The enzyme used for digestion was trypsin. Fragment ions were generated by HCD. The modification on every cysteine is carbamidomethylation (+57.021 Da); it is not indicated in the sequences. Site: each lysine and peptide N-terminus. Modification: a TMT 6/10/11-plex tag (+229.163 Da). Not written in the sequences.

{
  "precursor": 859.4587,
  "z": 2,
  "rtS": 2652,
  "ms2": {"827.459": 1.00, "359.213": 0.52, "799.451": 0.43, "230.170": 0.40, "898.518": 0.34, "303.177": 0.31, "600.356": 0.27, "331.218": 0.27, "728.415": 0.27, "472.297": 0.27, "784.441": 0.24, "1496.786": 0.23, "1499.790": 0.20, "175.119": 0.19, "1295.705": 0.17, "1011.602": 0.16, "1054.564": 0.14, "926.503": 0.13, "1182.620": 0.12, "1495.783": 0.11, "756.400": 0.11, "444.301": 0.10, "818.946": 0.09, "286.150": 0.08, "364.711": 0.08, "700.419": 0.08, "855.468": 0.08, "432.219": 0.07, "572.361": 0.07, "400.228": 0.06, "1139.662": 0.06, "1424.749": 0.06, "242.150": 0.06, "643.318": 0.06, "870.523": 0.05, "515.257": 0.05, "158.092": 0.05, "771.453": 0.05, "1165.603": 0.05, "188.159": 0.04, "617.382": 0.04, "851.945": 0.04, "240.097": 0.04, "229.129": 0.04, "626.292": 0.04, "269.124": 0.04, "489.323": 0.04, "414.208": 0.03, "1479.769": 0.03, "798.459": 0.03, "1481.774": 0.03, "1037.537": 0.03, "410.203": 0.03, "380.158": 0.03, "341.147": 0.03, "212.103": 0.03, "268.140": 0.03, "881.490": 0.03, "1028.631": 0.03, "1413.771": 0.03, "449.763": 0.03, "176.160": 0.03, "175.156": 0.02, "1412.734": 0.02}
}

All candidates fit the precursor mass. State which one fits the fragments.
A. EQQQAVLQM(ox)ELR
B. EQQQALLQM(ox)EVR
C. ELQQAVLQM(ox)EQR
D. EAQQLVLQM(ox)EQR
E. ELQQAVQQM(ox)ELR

C
Series b and y, matched ions: 2 for A, 2 for B, 11 for C, 8 for D and 7 for E.

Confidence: 0.99
Marked peaks: 175.12 y1, 303.18 y2, 432.22 y3, 359.21 b1, 472.30 b2, 600.36 b3, 728.42 b4, 799.45 b5, 898.52 b6, 1011.60 b7, 1139.66 b8, 158.09 y1-NH3, 286.15 y2-NH3, 414.21 y3-H2O, 515.26 y4-CH4SO, 643.32 y5-CH4SO, 756.40 y6-CH4SO, 855.47 y7-CH4SO, 926.50 y8-CH4SO, 1054.56 y9-CH4SO, 1182.62 y10-CH4SO, 1295.71 y11-CH4SO, 881.49 b6-NH3, 331.22 a1, 444.30 a2, 572.36 a3, 700.42 a4, 771.45 a5, 870.52 a6, 827.46 precursor-CH4SO^2, 242.15 int LQ, 230.17 intact tag